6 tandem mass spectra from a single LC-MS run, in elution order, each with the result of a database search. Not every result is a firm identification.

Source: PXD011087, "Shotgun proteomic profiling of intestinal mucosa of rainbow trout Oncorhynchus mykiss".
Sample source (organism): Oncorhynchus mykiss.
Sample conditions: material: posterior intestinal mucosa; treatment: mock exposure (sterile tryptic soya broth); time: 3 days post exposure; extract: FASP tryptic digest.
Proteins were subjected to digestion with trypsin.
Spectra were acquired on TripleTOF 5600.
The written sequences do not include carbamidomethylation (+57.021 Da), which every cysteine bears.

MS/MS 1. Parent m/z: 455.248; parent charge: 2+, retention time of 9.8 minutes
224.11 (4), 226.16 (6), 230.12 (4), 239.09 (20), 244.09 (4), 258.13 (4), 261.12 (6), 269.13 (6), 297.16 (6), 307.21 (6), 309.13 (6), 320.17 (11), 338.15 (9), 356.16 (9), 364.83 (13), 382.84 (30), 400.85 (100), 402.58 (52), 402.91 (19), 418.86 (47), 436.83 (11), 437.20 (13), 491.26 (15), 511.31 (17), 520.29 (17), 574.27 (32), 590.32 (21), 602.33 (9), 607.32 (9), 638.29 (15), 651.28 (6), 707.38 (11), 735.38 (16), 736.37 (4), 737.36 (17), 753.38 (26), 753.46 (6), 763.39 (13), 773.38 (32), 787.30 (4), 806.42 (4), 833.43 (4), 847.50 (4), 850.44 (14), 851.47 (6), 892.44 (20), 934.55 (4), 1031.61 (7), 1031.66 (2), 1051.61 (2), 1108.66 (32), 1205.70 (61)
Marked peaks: 491.26 [y4+], 590.32 [y5+ +V], 753.38 [y6+ +Y], 320.17 [b2+ +RY], 520.29 [b4+ +VT], 607.32 [b5+ +S], 735.38 [b6+ +Q], 736.37 [y6-NH3+], 707.38 [a6+]
Sequence: RYVTSQR (probable)
Formula: C38H64N14O12; Monoisotopic mass: 908.4828 Da; Bond coverage: 6 of 6; Residues whose order the peaks leave open: none

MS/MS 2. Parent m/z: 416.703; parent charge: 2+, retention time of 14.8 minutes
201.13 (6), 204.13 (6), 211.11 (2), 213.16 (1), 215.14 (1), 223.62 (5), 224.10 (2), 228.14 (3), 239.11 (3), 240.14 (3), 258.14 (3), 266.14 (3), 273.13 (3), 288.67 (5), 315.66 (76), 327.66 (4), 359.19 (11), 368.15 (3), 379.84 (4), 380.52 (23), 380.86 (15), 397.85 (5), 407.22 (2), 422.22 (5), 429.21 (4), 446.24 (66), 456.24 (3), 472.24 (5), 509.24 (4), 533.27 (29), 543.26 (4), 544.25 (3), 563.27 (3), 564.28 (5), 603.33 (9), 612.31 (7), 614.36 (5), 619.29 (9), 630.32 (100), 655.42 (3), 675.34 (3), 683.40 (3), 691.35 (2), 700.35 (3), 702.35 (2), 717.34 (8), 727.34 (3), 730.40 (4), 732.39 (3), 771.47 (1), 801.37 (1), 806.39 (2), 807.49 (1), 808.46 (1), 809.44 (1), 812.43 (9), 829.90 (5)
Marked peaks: nothing assigned
Sequence: unassigned

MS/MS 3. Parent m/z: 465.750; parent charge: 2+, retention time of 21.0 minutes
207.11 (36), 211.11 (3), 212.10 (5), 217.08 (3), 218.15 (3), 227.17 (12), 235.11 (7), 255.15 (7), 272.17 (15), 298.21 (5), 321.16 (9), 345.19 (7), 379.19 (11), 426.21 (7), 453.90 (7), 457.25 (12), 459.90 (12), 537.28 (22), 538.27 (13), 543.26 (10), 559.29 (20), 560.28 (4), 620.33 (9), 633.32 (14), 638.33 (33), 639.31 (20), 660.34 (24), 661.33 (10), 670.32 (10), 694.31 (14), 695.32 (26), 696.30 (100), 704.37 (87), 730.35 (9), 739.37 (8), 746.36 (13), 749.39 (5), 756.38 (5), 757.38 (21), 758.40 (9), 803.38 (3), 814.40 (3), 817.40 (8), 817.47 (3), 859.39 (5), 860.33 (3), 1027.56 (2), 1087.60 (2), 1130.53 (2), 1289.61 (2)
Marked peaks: nothing assigned
Sequence: no confident match

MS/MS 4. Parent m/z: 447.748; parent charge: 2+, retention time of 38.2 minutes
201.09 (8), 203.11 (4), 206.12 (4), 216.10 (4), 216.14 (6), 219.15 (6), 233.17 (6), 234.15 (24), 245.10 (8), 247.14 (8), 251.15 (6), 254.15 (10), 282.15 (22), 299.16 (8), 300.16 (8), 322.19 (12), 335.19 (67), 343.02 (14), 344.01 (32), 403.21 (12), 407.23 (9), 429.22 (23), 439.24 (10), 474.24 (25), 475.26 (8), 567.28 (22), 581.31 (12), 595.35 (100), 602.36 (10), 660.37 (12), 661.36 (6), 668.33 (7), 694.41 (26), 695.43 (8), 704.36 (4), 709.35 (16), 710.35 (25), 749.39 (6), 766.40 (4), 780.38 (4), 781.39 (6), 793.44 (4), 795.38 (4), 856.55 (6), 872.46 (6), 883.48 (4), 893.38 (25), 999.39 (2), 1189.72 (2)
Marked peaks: 234.15 [y2+ +SK], 335.19 [y3+ +T], 595.35 [y5+ +FL], 694.41 [y6+ +V], 201.09 [b2+ +EA], 300.16 [b3+ +V], 661.36 [b6+ +FLT], 216.14 [y2-H2O+], 282.15 [b3-H2O+], 429.22 [b4-H2O+], 439.24 [parent-NH3++]
Sequence: EAVFLTSK (uncertain)

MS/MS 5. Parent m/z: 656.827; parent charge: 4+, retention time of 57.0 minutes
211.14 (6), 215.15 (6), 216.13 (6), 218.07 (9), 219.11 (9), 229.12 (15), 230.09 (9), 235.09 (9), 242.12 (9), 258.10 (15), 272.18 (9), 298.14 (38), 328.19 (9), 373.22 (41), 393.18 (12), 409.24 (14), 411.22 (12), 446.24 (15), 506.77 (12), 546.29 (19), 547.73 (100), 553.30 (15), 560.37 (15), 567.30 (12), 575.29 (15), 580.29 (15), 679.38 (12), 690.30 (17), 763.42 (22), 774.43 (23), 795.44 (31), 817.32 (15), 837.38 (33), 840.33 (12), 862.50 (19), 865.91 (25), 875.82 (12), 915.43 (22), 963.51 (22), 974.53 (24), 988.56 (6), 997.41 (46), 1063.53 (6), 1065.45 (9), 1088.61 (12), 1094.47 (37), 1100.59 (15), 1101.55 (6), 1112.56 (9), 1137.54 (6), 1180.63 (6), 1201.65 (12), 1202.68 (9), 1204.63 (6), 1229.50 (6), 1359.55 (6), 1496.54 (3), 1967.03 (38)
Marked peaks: 373.22 [y3+ +PTR], 763.42 [y6+ +NYI], 862.50 [y7+ +V], 963.51 [y8+ +T], 1100.59 [y9+ +H], 1201.65 [y10+ +T], 865.91 [y15++], 915.43 [y16++ +V], 553.30 [b6+], 795.44 [b8+ +EL], 1063.53 [y19-NH3++], 298.14 [EPA internal]
Sequence: GVVEPAELVDNGDQTHTVNYIPTR (probable)
Formula: C113H178N32O40; Monoisotopic mass: 2623.2878 Da; Bond coverage: 9 of 23; Residues whose order the peaks leave open: G1-A6, E7-L8, D10-Q14, N19-I21, P22-R24

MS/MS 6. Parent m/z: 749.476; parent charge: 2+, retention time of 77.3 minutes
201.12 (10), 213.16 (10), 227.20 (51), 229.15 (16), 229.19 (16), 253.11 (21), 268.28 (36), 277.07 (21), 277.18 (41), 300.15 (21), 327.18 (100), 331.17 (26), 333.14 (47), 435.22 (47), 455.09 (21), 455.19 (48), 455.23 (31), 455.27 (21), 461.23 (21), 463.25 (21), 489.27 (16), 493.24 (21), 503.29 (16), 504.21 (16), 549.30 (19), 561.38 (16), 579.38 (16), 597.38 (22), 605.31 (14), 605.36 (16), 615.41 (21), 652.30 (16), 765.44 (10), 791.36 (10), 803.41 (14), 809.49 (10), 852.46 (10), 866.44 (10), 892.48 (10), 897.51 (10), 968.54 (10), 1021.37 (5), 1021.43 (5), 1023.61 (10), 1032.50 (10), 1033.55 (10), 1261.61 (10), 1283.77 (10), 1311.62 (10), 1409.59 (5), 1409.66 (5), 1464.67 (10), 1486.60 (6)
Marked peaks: nothing assigned
Sequence: no peptide assigned